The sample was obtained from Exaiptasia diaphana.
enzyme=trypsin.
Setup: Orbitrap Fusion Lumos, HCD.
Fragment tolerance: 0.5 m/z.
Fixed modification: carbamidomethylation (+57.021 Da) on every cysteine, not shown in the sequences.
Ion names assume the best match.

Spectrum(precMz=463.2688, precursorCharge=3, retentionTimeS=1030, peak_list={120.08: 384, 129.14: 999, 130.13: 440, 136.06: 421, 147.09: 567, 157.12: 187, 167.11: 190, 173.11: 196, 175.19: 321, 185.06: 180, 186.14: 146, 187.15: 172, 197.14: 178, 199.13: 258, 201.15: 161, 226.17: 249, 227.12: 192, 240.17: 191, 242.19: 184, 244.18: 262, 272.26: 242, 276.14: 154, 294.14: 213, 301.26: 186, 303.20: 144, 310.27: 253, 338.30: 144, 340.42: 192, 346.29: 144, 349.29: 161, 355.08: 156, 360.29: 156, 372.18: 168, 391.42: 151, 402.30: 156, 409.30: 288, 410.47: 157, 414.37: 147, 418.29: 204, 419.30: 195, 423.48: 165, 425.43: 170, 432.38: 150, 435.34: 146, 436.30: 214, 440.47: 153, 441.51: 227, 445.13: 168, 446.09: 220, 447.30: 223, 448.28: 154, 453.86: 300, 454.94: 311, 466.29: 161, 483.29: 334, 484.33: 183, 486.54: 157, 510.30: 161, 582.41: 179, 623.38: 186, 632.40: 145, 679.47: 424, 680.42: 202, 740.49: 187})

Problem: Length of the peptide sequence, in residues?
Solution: Number of residues: 12.

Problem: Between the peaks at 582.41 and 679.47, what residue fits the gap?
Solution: Measured gap 97.06 versus residue mass 97.05: a match to proline (P).

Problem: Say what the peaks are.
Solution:
147.09  y1+ +K
244.18  y2+ +P
582.41  y5+ +PKI
679.47  y6+ +P
340.42  y6++
483.29  b4+
242.19  b4++
129.14  y1-H2O+
240.17  b2-H2O+
466.29  b4-NH3+
355.08  b3+ or b6++
680.42  y6+ isotope

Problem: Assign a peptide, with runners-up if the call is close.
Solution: KEPQPEPPKIPK
Estimated probability: 0.99

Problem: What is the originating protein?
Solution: Class II aldolase/adducin N-terminal domain-containing protein (A0A913WXJ3), residues 381 to 392.

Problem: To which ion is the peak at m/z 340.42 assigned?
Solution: That's y6++ at m/z 340.42, in other words the last 6 residues (PPKIPK), charge 2+.